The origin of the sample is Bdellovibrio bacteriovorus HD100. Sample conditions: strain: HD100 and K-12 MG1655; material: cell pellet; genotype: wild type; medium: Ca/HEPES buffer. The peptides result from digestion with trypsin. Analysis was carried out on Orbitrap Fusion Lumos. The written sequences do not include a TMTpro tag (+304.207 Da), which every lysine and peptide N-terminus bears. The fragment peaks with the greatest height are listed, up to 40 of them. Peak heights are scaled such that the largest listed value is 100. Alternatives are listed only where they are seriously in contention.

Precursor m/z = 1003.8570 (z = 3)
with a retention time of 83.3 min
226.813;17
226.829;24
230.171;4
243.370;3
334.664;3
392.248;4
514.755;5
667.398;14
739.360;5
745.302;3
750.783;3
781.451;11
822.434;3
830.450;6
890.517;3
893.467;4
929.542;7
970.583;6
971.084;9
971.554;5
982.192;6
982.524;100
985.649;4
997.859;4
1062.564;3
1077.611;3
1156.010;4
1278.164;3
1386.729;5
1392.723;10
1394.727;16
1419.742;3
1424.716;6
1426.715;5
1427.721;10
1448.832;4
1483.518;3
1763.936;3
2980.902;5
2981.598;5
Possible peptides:
- SM(+15.99)EAFAAFASDLDKASQQQLAR (prob. 90%)
Modifications: oxidation on M2 | Error: -1.0 ppm | Share of listed intensity explained: 47% | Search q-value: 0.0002 | Organism: Bdellovibrio bacteriovorus | Measured neutral mass: 3008.549 Da | Order not fixed by the main ion series: M2-A4, A6-A9, S10-D11, K14-A15, S16-R22
Matched peaks:
mz,ion
830.450,y7
667.398,y9++
1448.832,y10
781.451,y11++
1763.936,y13
1062.564,y17++
392.248,b1
739.360,b4
982.524,y15-H2O++
822.434,b5-CH4SO
893.467,b6-CH4SO
997.859,precursor-H2O+++